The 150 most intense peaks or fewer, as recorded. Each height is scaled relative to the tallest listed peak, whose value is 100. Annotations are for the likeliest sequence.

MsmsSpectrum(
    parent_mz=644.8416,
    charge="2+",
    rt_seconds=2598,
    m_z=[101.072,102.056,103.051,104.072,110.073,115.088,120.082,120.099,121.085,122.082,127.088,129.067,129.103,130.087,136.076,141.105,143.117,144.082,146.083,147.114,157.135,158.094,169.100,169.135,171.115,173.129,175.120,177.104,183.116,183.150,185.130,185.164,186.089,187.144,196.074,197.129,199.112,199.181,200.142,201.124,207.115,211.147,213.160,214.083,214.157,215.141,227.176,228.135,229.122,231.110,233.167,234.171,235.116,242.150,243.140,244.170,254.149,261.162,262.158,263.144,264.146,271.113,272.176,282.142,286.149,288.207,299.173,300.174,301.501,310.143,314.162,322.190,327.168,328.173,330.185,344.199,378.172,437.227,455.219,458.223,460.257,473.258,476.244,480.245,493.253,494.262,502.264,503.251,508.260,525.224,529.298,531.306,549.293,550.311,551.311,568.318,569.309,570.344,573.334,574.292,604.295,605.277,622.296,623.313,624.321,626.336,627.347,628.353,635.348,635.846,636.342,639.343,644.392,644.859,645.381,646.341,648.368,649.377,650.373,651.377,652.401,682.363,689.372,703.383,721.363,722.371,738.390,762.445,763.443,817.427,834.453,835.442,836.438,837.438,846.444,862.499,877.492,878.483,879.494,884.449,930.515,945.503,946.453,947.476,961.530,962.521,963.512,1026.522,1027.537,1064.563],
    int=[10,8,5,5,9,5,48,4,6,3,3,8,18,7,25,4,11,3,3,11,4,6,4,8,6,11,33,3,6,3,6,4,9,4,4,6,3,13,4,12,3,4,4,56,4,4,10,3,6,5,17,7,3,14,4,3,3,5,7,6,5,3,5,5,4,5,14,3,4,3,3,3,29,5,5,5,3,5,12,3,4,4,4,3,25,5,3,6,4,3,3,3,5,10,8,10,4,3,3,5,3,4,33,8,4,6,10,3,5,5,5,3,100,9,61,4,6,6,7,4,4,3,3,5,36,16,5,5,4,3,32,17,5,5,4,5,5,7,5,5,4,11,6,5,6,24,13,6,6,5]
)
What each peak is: 175.120 -> y1 +R; 322.190 -> y2 +F; 493.253 -> y4 +GN; 622.296 -> y5 +E; 721.363 -> y6 +V; 834.453 -> y7 +L; 962.521 -> y8 +Q; 214.083 -> b2 +[+27.9949]-GQ; 327.168 -> b3 +L; 455.219 -> b4 +Q; 568.318 -> b5 +L; 158.094 -> y1-NH3; 604.295 -> y5-H2O; 605.277 -> y5-NH3; 817.427 -> y7-NH3; 529.298 -> y9-H2O++; 196.074 -> b2-H2O; 310.143 -> b3-NH3; 649.377 -> b6-H2O; 835.442 -> b8-H2O; 186.089 -> a2; 299.173 -> a3; 185.164 -> internal LV-CO; 213.160 -> internal LV; 214.157 -> internal QL-CO; 242.150 -> internal QL; 101.072 -> imm. Q; 102.056 -> imm. E; 120.082 -> imm. F; 121.085 -> imm. F 13C; 300.174 -> a3 13C; 328.173 -> b3 13C; 722.371 -> y6 13C; 836.438 -> b8-H2O 13C; 837.438 -> b8-H2O 13C2
Candidate sequences:
#1 [+27.9949]-GQLQLVEGNFR	probable
Monoisotopic mass: 1287.6571 Da; Mass error: +8.9 ppm; Matched intensity: 39%; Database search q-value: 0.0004; Precursor neutral mass: 1287.669 Da; Residues whose order the peaks leave open: G1-Q2, G8-N9

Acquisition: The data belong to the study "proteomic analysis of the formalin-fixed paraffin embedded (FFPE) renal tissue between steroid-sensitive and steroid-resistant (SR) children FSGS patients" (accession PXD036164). The sample under study is from Homo sapiens. The sample: material: kidney biopsy, formalin-fixed paraffin-embedded; clinical group: focal segmental glomerulosclerosis (children). The sample was digested using trypsin. Instrument: Q Exactive HF; fragmentation: HCD.